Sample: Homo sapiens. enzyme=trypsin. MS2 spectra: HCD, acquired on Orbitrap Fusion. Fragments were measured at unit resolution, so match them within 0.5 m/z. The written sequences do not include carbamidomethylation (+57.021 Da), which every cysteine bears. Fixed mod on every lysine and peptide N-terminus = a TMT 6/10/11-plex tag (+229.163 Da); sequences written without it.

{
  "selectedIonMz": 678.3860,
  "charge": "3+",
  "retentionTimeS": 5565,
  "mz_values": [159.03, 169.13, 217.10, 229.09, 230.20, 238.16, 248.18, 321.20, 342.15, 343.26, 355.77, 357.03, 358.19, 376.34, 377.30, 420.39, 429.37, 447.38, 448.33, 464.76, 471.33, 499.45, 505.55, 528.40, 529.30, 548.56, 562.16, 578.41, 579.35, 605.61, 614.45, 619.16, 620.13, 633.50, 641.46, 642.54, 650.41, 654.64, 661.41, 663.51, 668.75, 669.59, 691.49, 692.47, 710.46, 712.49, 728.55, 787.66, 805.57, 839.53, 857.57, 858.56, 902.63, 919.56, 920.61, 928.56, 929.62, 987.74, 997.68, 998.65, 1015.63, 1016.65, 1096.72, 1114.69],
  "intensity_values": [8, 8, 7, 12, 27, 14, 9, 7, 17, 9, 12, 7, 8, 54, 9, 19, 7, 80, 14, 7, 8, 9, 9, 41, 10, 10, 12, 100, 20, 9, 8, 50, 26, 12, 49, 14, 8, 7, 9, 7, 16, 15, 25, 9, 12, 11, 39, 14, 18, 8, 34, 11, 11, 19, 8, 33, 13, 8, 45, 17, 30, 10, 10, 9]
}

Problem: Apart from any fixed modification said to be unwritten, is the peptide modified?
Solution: Negative.

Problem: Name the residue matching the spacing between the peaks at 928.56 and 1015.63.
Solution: The match is serine (S): gap 87.07, residue mass 87.03.

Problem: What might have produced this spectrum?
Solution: QGLLSEASVNNLMAK
Certainty: very strong, 99%

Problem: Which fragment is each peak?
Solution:
m/z 376.34: y1
m/z 377.30: y1 isotope
m/z 447.38: y2
m/z 448.33: y2 isotope
m/z 464.76: b7²⁺
m/z 499.45: b8-H2O²⁺
m/z 528.40: b3
m/z 529.30: b3 isotope
m/z 578.41: y3
m/z 579.35: y3 isotope
m/z 641.46: b4
m/z 642.54: b4 isotope
m/z 691.49: y4
m/z 692.47: y4 isotope
m/z 710.46: b5-H2O
m/z 728.55: b5 or b12²⁺
m/z 805.57: y5
m/z 839.53: b6-H2O
m/z 857.57: b6
m/z 858.56: b6 isotope
m/z 919.56: y6
m/z 920.61: y6 isotope
m/z 928.56: b7
m/z 929.62: b7 isotope
m/z 1015.63: b8
m/z 1016.65: b8 isotope
m/z 1096.72: b9-H2O
m/z 1114.69: b9

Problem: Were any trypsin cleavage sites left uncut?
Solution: No.